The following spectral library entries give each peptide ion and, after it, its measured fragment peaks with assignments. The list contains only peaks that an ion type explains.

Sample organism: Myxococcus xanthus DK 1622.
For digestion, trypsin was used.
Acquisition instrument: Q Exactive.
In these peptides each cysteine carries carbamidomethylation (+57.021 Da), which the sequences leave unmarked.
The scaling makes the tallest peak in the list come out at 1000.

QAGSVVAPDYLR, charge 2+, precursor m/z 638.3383
101.07 157 = a1
172.11 375 = a2
175.12 339 = y1
182.09 244 = b2-H2O
183.08 131 = b2-NH3
200.10 294 = b2
240.10 70 = b3-NH3
257.12 70 = b3
326.14 158 = b4-H2O
327.13 262 = b4-NH3
344.16 83 = b4
425.21 157 = b5-H2O
426.20 175 = b5-NH3
451.27 330 = y3
524.28 87 = b6-H2O
525.26 73 = b6-NH3
629.33 564 = p-H2O(2+)
646.32 74 = y5-NH3
663.35 635 = y5
734.38 878 = y6
833.45 1000 = y7
932.52 249 = y8
1019.55 120 = y9
1076.57 560 = y10
1147.62 223 = y11
Est. probability: 0.99

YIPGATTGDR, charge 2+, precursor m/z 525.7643
74.06 24 = Imm-T
86.10 466 = Imm-L/I
88.04 28 = Imm-D
112.09 20 = Imm-R-NH3
127.09 70 = int. PG-CO
131.08 31 = int. TG-CO
136.08 633 = Imm-Y
155.08 260 = int. PG
159.08 28 = int. TG
175.12 244 = y1
226.12 166 = int. PGA
249.16 748 = a2
277.15 107 = b2
327.17 40 = int. PGAT
347.17 54 = y3
378.69 113 = y8-H2O(2+)
387.69 1000 = y8(2+)
448.21 108 = y4
549.26 178 = y5
620.30 195 = y6
659.31 22 = y7-H2O
677.32 546 = y7
756.36 21 = y8-H2O
757.35 30 = y8-NH3
774.37 768 = y8
Est. probability: 0.99

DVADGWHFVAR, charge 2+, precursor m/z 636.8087
88.04 73 = a1
110.07 274 = Imm-H
120.08 1000 = Imm-F
145.06 86 = int. DG-CO
158.09 66 = y1-NH3
159.09 77 = Imm-W
173.06 70 = int. DG
175.12 507 = y1
187.11 982 = a2
215.10 423 = b2
246.15 91 = y2
315.18 209 = y5(2+)
436.73 75 = y7(2+)
492.29 314 = y4
494.24 102 = y8(2+)
529.76 290 = y9(2+)
629.35 287 = y5
815.43 91 = y6
872.45 273 = y7
987.48 183 = y8
1058.51 390 = y9
Est. probability: 0.99

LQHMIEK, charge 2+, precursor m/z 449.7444
84.05 25 = Imm-E-H2O
84.08 172 = Imm-K-NH3
86.10 1000 = Imm-L/I
101.07 21 = Imm-Q
102.06 37 = Imm-E
104.05 21 = Imm-M
110.07 185 = Imm-H
129.10 212 = y1-H2O
130.09 157 = y1-NH3
147.11 228 = y1
225.12 107 = b2-NH3
241.11 23 = int. HM-CO
242.15 97 = b2
245.13 19 = int. MI
258.15 76 = y2-H2O
266.12 22 = int. QH
269.11 153 = int. HM
276.16 75 = y2
329.17 113 = y5(2+)
361.20 18 = b3-H2O
379.21 102 = b3
382.19 88 = int. HMI
384.20 88 = y6-H2O(2+)
384.69 126 = y6-NH3(2+)
389.24 99 = y3
397.16 23 = int. QHM
493.22 27 = b4-NH3
510.25 56 = b4
511.23 79 = int. HMIE
520.28 99 = y4
623.33 34 = b5
639.33 28 = y5-H2O
657.34 223 = y5
768.37 44 = y6-NH3
785.40 36 = y6
Est. probability: 0.99

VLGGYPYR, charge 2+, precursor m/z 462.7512
70.07 631 = Imm-P
72.08 918 = Imm-V
86.10 1000 = Imm-L/I
136.08 106 = Imm-Y
171.11 43 = int. LG
175.12 176 = y1
185.16 700 = a2
213.16 184 = b2
261.12 32 = int. YP
321.16 30 = y2-NH3
418.21 124 = y3-NH3
435.23 99 = y3
598.30 31 = y4
655.32 56 = y5
712.34 758 = y6
825.42 99 = y7
Est. probability: 0.99

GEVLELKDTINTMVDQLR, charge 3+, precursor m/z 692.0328
159.08 353 = a2
175.12 398 = y1
185.17 70 = int. VL-CO
187.07 638 = b2
187.14 80 = int. TI-CO
198.09 55 = int. NT-H2O
213.16 56 = int. VL
215.14 79 = int. TI
216.10 99 = int. NT
243.13 121 = int. LE
244.13 89 = int. KD
258.15 77 = a3
286.14 586 = b3
342.20 76 = int. EVL
399.23 95 = b4
416.26 408 = y3
528.27 82 = b5
531.29 572 = y4
630.36 1000 = y5
708.37 69 = y12-H2O(2+)
717.38 98 = y12(2+)
761.40 555 = y6
829.43 214 = y14-H2O(2+)
862.45 394 = y7
958.49 96 = y8-H2O
959.47 80 = y8-NH3
967.51 99 = b9-H2O
976.48 601 = y8
985.54 111 = b9
1305.63 82 = y11
Est. probability: 0.99